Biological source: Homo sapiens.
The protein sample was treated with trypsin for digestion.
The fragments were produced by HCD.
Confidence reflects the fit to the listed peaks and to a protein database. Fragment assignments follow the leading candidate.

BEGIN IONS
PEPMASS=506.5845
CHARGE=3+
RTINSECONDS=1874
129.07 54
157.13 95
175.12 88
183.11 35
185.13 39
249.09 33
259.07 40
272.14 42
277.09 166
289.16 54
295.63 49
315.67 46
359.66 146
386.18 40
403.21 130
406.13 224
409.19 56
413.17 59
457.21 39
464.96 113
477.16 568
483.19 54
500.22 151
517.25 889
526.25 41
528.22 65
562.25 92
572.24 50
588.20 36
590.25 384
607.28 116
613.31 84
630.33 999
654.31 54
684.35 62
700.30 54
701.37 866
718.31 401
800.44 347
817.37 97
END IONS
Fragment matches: y1 +R at 175.12 | y2 +N at 289.16 | y3 +N at 403.21 | y4 +N at 517.25 | y5 +I at 630.33 | y5²⁺ at 315.67 | y6 +A at 701.37 | y7 +V at 800.44 | b2 +M[+15.9949]E at 277.09 | b3 +E at 406.13 | b4 +A at 477.16 | b5 +L at 590.25 | b6 +Q at 718.31 | b7 +V at 817.37 | y2-NH3 at 272.14 | y3-NH3 at 386.18 | y4-NH3 at 500.22 | y5-NH3 at 613.31 | y6-NH3 at 684.35 | b2-H2O at 259.07 | b4-CH4SO at 413.17 | b5-CH4SO at 526.25 | b5-H2O at 572.24 | b6-CH4SO at 654.31 | b6-H2O at 700.30 | a2 at 249.09 | a5 at 562.25 | internal AL-CO at 157.13 | internal AL at 185.13
Best hit: M[+15.9949]EEALQVAINNNR - 99%
Modified residues: oxidation on M1
Source protein: Probable E3 ubiquitin-protein ligase HERC6 (HERC6, Q8IVU3)
Observed mass: 1516.732 Da